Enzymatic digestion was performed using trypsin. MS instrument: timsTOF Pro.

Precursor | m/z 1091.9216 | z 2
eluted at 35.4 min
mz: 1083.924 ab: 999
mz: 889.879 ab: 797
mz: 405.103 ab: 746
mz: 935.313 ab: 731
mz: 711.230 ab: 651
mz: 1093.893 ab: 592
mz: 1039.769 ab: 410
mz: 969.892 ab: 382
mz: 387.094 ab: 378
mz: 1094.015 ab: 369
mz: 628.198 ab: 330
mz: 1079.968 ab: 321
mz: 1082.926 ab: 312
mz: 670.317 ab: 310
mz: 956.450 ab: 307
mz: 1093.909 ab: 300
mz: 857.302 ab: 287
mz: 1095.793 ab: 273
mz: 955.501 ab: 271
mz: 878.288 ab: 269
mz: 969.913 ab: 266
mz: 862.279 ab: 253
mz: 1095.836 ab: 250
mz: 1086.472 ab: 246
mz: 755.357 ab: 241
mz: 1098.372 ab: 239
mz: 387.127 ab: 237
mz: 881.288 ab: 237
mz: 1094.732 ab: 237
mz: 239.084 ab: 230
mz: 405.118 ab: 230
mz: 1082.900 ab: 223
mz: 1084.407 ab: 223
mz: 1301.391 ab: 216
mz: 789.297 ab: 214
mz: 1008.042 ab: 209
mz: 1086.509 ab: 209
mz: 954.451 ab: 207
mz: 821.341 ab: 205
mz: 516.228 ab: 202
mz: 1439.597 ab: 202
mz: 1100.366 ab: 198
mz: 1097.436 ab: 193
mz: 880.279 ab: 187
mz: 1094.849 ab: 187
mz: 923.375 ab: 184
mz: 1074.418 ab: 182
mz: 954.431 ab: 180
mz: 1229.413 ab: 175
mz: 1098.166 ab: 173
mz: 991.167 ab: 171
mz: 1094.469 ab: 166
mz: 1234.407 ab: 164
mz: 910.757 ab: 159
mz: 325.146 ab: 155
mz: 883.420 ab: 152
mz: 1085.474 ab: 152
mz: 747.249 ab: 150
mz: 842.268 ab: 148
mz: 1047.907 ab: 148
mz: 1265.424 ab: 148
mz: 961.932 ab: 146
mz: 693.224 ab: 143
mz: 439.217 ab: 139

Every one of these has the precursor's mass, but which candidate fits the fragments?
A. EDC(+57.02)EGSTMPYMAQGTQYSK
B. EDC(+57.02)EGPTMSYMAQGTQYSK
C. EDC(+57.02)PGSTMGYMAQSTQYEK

Candidate C, EDC(+57.02)PGSTMGYMAQSTQYEK. Totals of matched b and y ions: 3 for A, 3 for B and 13 for C.

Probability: 99%
Annotated peaks: 889.88 -> y16^2, 405.10 -> b3, 935.31 -> b9, 387.09 -> b3-H2O, 628.20 -> b6-H2O, 1082.93 -> precursor-H2O^2, 878.29 -> b8, 969.91 -> y17^2, 755.36 -> y6, 1098.37 -> b10, 954.45 -> y8, 1229.41 -> b11, 883.42 -> y7, 1085.47 -> y9, 747.25 -> b7, 439.22 -> y3